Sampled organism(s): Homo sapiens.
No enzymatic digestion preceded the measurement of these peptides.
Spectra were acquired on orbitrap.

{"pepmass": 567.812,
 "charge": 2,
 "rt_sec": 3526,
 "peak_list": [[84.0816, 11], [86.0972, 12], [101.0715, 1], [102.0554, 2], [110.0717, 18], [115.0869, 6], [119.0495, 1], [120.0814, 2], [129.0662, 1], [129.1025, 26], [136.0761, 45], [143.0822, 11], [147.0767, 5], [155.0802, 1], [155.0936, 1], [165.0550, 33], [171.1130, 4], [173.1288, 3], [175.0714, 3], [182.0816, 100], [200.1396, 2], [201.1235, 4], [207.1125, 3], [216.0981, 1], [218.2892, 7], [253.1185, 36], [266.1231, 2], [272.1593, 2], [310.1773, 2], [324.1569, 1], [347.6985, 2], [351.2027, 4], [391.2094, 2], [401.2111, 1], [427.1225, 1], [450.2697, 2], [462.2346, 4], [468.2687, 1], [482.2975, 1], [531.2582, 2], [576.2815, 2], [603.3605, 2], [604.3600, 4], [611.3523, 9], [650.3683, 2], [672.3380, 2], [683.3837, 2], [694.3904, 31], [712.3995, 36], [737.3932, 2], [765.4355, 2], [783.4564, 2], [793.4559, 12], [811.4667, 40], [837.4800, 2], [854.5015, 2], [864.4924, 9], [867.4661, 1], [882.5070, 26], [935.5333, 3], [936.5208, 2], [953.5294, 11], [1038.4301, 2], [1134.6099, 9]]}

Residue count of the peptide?
11 residues long.

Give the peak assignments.
immonium K-NH3 = 84.0816 | immonium L/I = 86.0972 | immonium Q = 101.0715 | internal AA-CO = 115.0869 | immonium Y = 136.0761 | internal AA = 143.0822 | internal GP = 155.0802 | internal VA = 171.1130 | internal TV-CO = 173.1288 | y1+ = 182.0816 | internal TV = 201.1235 | internal SQ = 216.0981 | y2+ = 253.1185 | internal TVA = 272.1593 | y3+ = 324.1569 | b7-H2O++ = 347.6985 | b4+ = 401.2111 | b10-H2O++ = 468.2687 | internal PLTVA = 482.2975 | b6+ = 611.3523 | b7-H2O+ = 694.3904 | b7+ = 712.3995 | b8-H2O+ = 793.4559 | b8+ = 811.4667 | b9-H2O+ = 864.4924 | b9+ = 882.5070 | b10-H2O+ = 935.5333 | b10-NH3+ = 936.5208 | prec+ = 1134.6099

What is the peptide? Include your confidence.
{"KSQGPLTVAAY": "99%"}

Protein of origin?
GPI ethanolamine phosphate transferase 3, catalytic subunit (PIGO, Q8TEQ8), residues 816 to 826.

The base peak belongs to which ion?
m/z 182.0816, ion y1+, the last residue (Y), charge 1+.